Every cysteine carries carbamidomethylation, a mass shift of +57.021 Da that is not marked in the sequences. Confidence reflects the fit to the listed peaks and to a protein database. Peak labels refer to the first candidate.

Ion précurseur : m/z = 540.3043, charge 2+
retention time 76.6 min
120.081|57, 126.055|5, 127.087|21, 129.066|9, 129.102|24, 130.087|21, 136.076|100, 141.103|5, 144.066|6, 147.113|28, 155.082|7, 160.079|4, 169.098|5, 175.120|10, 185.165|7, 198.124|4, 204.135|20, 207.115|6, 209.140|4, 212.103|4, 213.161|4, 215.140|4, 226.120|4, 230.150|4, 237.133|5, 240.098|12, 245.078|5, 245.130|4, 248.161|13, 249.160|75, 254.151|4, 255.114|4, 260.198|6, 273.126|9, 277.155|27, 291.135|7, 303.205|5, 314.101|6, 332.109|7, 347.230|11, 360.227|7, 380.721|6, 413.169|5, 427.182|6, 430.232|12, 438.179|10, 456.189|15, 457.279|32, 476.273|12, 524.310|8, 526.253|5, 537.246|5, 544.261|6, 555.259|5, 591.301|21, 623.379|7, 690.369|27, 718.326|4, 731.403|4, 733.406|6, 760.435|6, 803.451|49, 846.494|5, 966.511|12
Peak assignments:
y1: 147.113
y2: 260.198
y3: 347.230
y4: 476.273
y5: 591.301
y6: 690.369
y7: 803.451
y8: 966.511
b2: 277.155
y1-H2O: 129.102
y1-NH3: 130.087
a2: 249.160
internal LV-CO: 185.165
internal LV: 213.161
internal DE: 245.078
internal DES-H2O: 314.101
internal DES: 332.109
Imm-Y: 136.076
ID: LYLVDESIK
ID confidence: 99%
Other possibilities: nothing close
Modified residues: none | Matched intensity: 53% | Bonds covered: 8 of 8 | Source protein: Serpin-31 (100272195, C0J8I0) | Location: 78-86 | Protein's organism: Bombyx mori

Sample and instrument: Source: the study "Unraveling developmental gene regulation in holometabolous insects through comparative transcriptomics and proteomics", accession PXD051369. Organism: Bombyx mori. Conditions of this sample: material: whole animal; time: pupa, day 3 post-pupation; stage: pupa. The proteins had been digested by trypsin. Tandem mass spectra were obtained on Orbitrap Exploris 480 by means of HCD fragmentation.